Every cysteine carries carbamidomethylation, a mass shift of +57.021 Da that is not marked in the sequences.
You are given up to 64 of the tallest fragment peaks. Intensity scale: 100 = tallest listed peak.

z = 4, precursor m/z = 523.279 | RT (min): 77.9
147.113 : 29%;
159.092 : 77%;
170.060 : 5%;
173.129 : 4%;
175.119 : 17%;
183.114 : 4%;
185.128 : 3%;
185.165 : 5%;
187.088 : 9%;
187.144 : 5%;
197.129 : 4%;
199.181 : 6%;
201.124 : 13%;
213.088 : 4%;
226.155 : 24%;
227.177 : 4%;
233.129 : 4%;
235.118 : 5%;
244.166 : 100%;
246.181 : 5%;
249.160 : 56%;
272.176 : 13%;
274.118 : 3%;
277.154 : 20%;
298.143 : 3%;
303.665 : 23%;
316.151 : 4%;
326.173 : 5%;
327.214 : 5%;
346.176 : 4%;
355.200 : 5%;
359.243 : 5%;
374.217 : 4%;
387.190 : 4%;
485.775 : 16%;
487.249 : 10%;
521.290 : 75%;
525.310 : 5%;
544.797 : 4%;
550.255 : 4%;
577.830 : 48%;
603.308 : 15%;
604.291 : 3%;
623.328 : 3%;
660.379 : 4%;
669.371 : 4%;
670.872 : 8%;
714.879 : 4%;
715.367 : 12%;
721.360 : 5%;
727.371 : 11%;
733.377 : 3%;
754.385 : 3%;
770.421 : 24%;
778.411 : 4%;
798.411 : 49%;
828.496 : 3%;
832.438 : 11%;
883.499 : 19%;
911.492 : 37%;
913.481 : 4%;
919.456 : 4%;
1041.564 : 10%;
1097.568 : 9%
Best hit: YILSDASWIAVRPSGTEPK
ID confidence: 90%
Formula: C95H148N24O29; Monoisotopic mass: 2089.0844 Da; Share of listed intensity explained: 65%; Bond coverage: 8 of 18; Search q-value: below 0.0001; Taxon: Streptococcus mutans; Precursor neutral mass: 2089.087 Da
Fragment ions: 147.113 [y1] | 244.166 [y2] | 715.367 [y7] | 485.775 [y9++] | 1041.564 [y10] | 521.290 [y10++] | 577.830 [y11++] | 670.872 [y12++] | 277.154 [b2] | 226.155 [y2-H2O] | 355.200 [y3-H2O] | 798.411 [y15-H2O++] | 249.160 [a2] | 173.129 [int. LS-CO] | 183.114 [int. LS-H2O] | 185.128 [int. IA] | 199.181 [int. IL-CO] | 201.124 [int. LS] | 227.177 [int. IL] | 274.118 [int. SW] | 298.143 [int. LSD-H2O] | 316.151 [int. LSD] | 327.214 [int. AVR] | 387.190 [int. LSDA] | 159.092 [immonium W]

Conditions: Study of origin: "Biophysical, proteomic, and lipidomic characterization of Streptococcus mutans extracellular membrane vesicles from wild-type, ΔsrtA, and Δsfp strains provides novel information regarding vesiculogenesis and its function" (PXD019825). Sample origin: Streptococcus mutans serotype C. Conditions of this sample: material: cytoplasmic membrane; medium: Terleckyj defined medium; genotype: wild type. The proteins underwent trypsin digestion. MS used: Q Exactive HF.